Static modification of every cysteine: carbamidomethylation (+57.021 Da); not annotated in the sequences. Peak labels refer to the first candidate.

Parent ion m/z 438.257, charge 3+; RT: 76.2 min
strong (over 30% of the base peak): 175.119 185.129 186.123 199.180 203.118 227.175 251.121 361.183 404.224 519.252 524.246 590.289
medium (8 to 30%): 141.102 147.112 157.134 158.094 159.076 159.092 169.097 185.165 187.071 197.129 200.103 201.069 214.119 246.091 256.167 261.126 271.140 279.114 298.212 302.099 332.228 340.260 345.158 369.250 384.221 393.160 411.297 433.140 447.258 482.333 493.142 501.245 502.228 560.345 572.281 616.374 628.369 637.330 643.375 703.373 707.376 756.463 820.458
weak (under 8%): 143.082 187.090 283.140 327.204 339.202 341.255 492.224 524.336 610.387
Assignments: y1 +R at 175.119, y4 +GTA at 404.224, y5 +N[+0.9840] at 519.252, y6 +A at 590.289, y7 +L at 703.373, b2 +LI at 227.175, b3 +I at 340.260, b4 +A at 411.297, b5 +A at 482.333, b6 +Q at 610.387, y1-NH3 at 158.094, y5-H2O at 501.245, y5-NH3 at 502.228, y5-H2O++ at 251.121, y6-H2O at 572.281, a2 at 199.180, int. IAA at 256.167, int. AAQ at 271.140, int. IIA at 298.212, int. IIAA at 369.250, int. IAAQ at 384.221
Candidate: LIIAAQLAN[+0.9840]GTAR
ID confidence: almost certain, 99%
Close rivals: none close
Elemental formula: C57H101N17O18 | Calculated monoisotopic mass: 1311.7510 Da | Explained intensity: 42% | Bonds covered: 9 of 12 | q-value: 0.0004 | Protein: 2-hydroxychromene-2-carboxylate isomerase (Rmet_2968, Q1LJ35) | Location: 96-108 | Organism: Cupriavidus metallidurans | Measured neutral mass: 1311.749 Da | Residues the ladder does not order: G10-A12

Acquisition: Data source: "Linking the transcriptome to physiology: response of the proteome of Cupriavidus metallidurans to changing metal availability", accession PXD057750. This one is from Cupriavidus metallidurans CH34. Recorded for this sample: medium: Tris-buffered mineral salt medium with sodium gluconate. Digestion protease: trypsin. Instrument: Orbitrap Exploris 480; fragmentation: HCD.